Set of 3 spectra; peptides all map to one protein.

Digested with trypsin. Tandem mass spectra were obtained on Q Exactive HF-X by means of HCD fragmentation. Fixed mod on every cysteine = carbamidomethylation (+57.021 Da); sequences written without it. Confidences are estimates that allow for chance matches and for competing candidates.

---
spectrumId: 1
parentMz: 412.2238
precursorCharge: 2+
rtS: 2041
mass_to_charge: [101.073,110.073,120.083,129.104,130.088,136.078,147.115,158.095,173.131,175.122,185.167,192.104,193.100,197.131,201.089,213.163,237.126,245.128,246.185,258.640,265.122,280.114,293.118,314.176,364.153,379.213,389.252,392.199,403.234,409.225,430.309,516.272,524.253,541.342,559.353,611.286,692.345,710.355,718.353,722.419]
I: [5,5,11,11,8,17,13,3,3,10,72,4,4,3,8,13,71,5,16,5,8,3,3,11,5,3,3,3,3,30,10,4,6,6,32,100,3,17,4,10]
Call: LVSDFSR (prob. 0.99)
Explained peaks: y(1) (175.12); y(3) (409.23); y(4) (524.25); y(5) (611.29); y(6) (710.36); b(2) (213.16); y(1)-NH3 (158.10); y(2)-NH3 (245.13); y(3)-NH3 (392.20); y(6)-H2O (692.35); a(2) (185.17); imm F (120.08)

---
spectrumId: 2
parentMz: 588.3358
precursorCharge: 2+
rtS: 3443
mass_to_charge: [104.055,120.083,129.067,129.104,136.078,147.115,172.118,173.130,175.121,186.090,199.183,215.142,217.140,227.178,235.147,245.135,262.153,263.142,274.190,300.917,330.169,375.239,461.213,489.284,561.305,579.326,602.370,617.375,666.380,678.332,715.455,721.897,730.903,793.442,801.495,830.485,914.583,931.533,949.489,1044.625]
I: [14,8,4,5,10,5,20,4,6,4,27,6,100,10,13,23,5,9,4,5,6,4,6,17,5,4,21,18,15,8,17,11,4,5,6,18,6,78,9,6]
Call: MITDLLNLSR (prob. 0.99)
Explained peaks: y(1) (175.12); y(2) (262.15); y(3) (375.24); y(4) (489.28); y(5) (602.37); y(6) (715.46); y(7) (830.49); y(8) (931.53); y(9) (1044.63); b(2) (245.14); b(4) (461.21); a(2) (217.14); precursor-H2O(2+) (579.33); LL-CO internal (199.18); IT internal (215.14); LL internal (227.18); ITD internal (330.17); imm M (104.06)

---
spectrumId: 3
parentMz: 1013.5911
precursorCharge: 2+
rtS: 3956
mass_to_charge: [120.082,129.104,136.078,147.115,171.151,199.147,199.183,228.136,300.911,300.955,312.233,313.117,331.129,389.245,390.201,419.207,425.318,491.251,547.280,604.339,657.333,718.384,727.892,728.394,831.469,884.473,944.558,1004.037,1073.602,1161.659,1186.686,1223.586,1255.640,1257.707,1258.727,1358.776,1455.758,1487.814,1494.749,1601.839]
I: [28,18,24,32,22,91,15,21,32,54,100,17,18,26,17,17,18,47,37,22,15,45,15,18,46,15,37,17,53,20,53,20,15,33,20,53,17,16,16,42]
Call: VVIINETALELLNLTQDK (prob. 0.99)
Explained peaks: y(1) (147.12); y(3) (390.20); y(4) (491.25); y(5) (604.34); y(6) (718.38); y(7) (831.47); y(8) (944.56); y(9) (1073.60); y(10) (1186.69); y(12) (1358.78); y(13) (1487.81); b(2) (199.15); b(3) (312.23); b(4) (425.32); y(1)-H2O (129.10); a(2) (171.15); IN internal (228.14)

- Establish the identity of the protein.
  histidine kinase (walK, A0AAW9JX07, Carnobacterium maltaromaticum).

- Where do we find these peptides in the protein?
  LVSDFSR (80-86), VVIINETALELLNLTQDK (281-298), MITDLLNLSR (426-435).

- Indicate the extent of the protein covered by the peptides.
  6% coverage, from 35 of 609 residues.